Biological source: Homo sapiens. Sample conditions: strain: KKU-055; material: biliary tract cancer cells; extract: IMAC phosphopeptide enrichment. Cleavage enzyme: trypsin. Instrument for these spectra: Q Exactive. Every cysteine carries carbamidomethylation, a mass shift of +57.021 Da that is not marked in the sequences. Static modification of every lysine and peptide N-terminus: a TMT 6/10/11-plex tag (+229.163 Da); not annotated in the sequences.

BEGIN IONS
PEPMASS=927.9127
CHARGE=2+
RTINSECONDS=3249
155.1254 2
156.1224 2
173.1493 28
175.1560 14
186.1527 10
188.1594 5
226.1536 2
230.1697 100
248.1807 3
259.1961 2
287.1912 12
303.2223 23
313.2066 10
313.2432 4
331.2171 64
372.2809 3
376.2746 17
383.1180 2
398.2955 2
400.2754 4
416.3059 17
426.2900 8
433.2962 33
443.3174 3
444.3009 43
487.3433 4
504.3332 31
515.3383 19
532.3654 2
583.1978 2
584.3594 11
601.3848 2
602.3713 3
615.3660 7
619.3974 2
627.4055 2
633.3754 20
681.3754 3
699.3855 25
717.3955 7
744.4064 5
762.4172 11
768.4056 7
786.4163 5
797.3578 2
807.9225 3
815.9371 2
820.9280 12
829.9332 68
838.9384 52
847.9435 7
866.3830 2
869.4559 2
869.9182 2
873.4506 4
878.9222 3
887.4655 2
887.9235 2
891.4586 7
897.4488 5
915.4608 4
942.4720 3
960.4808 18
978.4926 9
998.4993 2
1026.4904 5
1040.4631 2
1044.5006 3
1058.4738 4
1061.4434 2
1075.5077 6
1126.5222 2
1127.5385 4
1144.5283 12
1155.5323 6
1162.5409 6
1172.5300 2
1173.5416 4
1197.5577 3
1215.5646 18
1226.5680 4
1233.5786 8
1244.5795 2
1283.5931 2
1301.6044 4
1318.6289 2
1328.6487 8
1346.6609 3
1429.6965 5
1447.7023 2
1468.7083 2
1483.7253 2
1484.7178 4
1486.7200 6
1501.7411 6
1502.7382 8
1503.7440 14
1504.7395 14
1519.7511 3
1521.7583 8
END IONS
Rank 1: TIAS[+79.9663]DS[+79.9663]EEEAGK (confident, 98%)
Error: +0.3 ppm | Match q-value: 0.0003 | Protein: Protein IWS1 homolog (IWS1, Q96ST2) | Position in protein: 435-446 | Precursor neutral mass: 1853.811 Da | Order not fixed by the main ion series: S4-D5
Labelled peaks: 230.1697: whole tag, 303.2223: a1+, 331.2171: b1+, 376.2746: y1+, 416.3059: a2+, 426.2900: b2-H2O+, 433.2962: y2+, 444.3009: b2+, 487.3433: a3+, 504.3332: y3+, 515.3383: b3+, 584.3594: b4-H3PO4+, 615.3660: y4-H2O+, 633.3754: y4+, 699.3855: b5-H3PO4+, 744.4064: y5-H2O+, 762.4172: y5+, 797.3578: b5+, 866.3830: b6-H3PO4+, 873.4506: y6-H2O+, 878.9222: precursor-H3PO4++, 891.4586: y6+, 960.4808: y7-H3PO4+, 1075.5077: y8-H3PO4+